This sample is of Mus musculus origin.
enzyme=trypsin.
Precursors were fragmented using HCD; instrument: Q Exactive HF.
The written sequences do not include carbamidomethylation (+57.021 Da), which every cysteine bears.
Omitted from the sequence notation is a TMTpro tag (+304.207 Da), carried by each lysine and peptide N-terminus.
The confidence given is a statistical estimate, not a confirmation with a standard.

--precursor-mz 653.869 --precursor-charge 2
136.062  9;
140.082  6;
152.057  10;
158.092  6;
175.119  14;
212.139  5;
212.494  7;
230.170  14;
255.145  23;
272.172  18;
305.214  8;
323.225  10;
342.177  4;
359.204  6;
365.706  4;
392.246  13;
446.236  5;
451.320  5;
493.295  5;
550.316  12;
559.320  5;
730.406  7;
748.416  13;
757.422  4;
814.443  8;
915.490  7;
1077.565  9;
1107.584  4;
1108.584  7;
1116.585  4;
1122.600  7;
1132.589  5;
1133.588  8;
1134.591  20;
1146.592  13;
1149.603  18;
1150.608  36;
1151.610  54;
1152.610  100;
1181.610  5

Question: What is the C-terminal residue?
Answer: That is arginine (R).

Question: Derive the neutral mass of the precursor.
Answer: Computed: 1305.723 Da. Method: (m/z − 1.00728) × 2.

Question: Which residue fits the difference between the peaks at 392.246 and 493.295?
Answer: The gap comes to 101.049. The residue that fits is threonine (T), residue mass 101.048.

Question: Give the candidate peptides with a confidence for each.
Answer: STGPTLSSPR - confident, 99%

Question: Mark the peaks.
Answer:
175.119: y1
272.172: y2
359.204: y3
446.236: y4
559.320: y5
757.422: y7
814.443: y8
915.490: y9
392.246: b1
493.295: b2
550.316: b3
748.416: b5
158.092: y1-NH3
255.145: y2-NH3
342.177: y3-NH3
730.406: b5-H2O
305.214: tag ion

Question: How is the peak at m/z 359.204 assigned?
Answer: The annotation at m/z 359.204 is y3, which stands for the last 3 residues (SPR), charge 1+.

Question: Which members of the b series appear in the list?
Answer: b1, b2, b3 and b5.

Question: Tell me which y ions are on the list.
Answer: y1, y2, y3, y4, y5, y7, y8 and y9.

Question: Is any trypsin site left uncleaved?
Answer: Missed sites: 0.